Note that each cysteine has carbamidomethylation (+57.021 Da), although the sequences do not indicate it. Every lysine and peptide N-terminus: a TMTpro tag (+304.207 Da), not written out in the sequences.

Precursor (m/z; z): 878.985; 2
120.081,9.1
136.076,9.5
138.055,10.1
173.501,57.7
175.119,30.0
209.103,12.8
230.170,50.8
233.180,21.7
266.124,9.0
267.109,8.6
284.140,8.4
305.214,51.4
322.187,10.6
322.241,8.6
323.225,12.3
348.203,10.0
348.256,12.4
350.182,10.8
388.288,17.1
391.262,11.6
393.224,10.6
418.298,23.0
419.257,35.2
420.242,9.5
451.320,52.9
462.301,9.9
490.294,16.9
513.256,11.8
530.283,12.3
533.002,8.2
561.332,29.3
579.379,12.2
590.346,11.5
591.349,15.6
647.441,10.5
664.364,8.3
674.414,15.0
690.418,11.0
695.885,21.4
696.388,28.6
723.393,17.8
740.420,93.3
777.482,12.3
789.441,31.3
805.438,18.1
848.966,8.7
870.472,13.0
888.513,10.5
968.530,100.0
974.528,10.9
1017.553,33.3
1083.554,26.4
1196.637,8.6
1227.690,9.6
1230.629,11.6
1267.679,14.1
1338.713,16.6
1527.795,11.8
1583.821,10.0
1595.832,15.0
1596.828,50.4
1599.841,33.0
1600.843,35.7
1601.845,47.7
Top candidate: NAALDVEPIHAFR
P(correct): 99%
Alternatives: none in contention
PTMs: only the fixed ones
Formula: C73[13C]7H126N20[15N]2O22
Monoisotopic mass: 1755.9593 Da
Cleavages seen: 11 of 12
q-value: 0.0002
Neutral mass: 1755.955 Da
Assigned peaks: immonium F (120.081); y1 (175.119); int(HA) (209.103); intact tag (305.214); y2 (322.187); int(PIH) (348.203); a1 (391.262); y3 (393.224); b1 (419.257); a2 (462.301); b2 (490.294); y4-NH3 (513.256); y4 (530.283); b3 (561.332); b4 (674.414); y6-NH3 (723.393); y6 (740.420); b5 (789.441); p-NH3++ (870.472); b6 (888.513); y8 (968.530); b7 (1017.553); y9 (1083.554); y10 (1196.637); b9 (1227.690); y11 (1267.679); y12 (1338.713)

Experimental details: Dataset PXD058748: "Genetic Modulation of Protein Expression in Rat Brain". The sample was prepared from Rattus norvegicus. Enzymatic digestion was performed using trypsin. Mass spectrometer: Orbitrap Fusion. Fragmentation method: HCD.